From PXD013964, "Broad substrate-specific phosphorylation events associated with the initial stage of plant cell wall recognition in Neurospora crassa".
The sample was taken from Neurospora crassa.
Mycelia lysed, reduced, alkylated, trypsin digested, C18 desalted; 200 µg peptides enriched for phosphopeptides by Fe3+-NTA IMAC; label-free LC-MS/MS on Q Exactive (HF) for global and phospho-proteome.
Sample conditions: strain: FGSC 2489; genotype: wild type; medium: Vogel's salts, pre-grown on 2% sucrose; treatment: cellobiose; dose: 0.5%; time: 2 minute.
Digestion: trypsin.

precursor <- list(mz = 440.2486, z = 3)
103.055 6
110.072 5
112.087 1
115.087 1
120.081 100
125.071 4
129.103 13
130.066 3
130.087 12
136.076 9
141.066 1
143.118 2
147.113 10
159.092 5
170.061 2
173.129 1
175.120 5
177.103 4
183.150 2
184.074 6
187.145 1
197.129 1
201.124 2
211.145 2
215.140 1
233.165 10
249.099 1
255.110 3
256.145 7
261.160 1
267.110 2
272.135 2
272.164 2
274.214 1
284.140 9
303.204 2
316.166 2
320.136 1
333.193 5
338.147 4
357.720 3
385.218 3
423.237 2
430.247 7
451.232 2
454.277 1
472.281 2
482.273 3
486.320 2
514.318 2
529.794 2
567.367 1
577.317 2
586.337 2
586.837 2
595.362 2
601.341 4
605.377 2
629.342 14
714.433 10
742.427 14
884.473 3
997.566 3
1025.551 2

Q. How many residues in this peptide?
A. The peptide is 10 residues long.

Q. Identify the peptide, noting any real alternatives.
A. FLDRPLFPWK (99%)

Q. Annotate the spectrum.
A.
m/z 147.113: y1
m/z 333.193: y2
m/z 430.247: y3
m/z 577.317: y4
m/z 472.281: y7 2+
m/z 529.794: y8 2+
m/z 586.337: y9 2+
m/z 261.160: b2
m/z 629.342: b5
m/z 742.427: b6
m/z 129.103: y1-H2O
m/z 130.087: y1-NH3
m/z 316.166: y2-NH3
m/z 233.165: a2
m/z 714.433: a6
m/z 183.150: internal-PL-CO
m/z 211.145: internal-PL
m/z 256.145: internal-PW-CO
m/z 272.135: internal-DR
m/z 284.140: internal-PW
m/z 385.218: internal-LDR
m/z 482.273: internal-LDRP
m/z 514.318: internal-RPLF
m/z 112.087: imm. R-NH3
m/z 120.081: imm. F
m/z 159.092: imm. W
m/z 586.837: y9 2+ M+1

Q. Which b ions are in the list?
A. b2, b5 and b6.

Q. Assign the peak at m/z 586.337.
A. It is y9 2+ at m/z 586.337: the last 9 residues (LDRPLFPWK), charge 2+.

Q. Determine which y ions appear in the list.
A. y1, y2, y3, y4, y7, y8 and y9.